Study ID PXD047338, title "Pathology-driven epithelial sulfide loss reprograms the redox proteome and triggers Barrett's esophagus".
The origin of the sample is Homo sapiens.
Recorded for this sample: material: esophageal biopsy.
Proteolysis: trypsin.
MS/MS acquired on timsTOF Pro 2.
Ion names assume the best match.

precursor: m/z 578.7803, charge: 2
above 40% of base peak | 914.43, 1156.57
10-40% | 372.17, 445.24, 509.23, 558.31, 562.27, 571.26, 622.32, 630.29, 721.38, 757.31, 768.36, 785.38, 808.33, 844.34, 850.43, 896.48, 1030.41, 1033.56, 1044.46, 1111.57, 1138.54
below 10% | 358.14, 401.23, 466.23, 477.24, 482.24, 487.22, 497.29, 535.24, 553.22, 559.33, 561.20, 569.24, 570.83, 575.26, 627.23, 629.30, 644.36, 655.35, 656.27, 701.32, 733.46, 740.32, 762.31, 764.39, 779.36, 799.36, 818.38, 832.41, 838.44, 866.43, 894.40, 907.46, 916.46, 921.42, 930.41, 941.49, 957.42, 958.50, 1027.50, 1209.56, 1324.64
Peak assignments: 372.17 (b(3)); 445.24 (y(5)-CH4SO); 509.23 (y(5)); 535.24 (b(4)); 622.32 (y(6)); 721.38 (y(7)-CH4SO); 768.36 (y(7)-NH3); 785.38 (y(7)); 850.43 (y(8)-CH4SO); 914.43 (y(8))
Peptide: LEEYLGSM[Oxidation]AK (0.90)
Elemental formula: C50H81N11O18S
Monoisotopic mass: 1155.5482 Da
Precursor mass error: -1.8 ppm
Share of listed intensity explained: 27%
Cleavages seen: 4 of 9
Protein match: Exocyst complex component 7 (EXOC7, Q9UPT5)
Organism: Homo sapiens
Order taken from the database: L1-E2, G6-K10